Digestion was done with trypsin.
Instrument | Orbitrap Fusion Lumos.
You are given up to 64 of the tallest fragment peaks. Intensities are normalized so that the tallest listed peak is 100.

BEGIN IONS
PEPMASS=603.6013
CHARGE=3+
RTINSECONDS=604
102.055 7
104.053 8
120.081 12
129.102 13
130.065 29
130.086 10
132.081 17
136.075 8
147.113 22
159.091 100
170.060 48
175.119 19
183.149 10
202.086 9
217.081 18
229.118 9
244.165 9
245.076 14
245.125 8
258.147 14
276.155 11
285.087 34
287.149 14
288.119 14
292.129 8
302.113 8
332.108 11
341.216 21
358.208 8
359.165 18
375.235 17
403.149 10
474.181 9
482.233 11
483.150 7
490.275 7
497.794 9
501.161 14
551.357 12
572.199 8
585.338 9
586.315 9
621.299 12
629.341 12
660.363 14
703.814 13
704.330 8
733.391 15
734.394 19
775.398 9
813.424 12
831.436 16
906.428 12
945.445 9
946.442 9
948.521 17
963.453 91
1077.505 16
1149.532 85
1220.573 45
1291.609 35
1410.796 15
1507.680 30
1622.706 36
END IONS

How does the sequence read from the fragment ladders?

The neutral mass is 1807.782 Da for the 3+ precursor at m/z 603.6013.

y series | from C-terminus | start H2O + H+ (19.018):
y1 147.113: +128.095 = K
y2 276.155: +129.042 = E
y? 660.363: +384.208 = a gap of unknown composition
y? 775.398: +115.035 = D
y? 906.428: +131.030 = M
y? 963.453: +57.025 = G
y? 1149.532: +186.079 = W
y? 1220.573: +71.041 = A
y? 1291.609: +71.036 = A
y? 1507.680: +216.071 = possibly D + T, or E + S
y? 1622.706: +115.026 = D
Spacing between the final y ion and MH+: 186.08 = W

These steps get as far as WD[gap 216.071]AAWGMD[gap 384.208]EK, leaving the gaps open.

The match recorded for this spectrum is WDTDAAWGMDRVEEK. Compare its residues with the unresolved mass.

TD weighs 216.075, for the gap of 216.071.
RVE weighs 384.212, for the gap of 384.208.
Peptide mass: 1807.784 Da (calculated).

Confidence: very strong
Peak assignments: 102.055 immonium E, 104.053 immonium M, 129.102 y1-H2O, 130.086 y1-NH3, 147.113 y1, 159.091 immonium W, 217.081 int DT, 229.118 int VE, 258.147 y2-H2O, 276.155 y2, 288.119 int TDA, 302.113 b2, 332.108 int DTD, 482.233 y8²⁺, 660.363 y5, 703.814 y12²⁺, 775.398 y6, 906.428 y7, 945.445 y8-H2O, 946.442 y8-H2O M+1, 963.453 y8, 1149.532 y9, 1220.573 y10, 1291.609 y11, 1507.680 y13, 1622.706 y14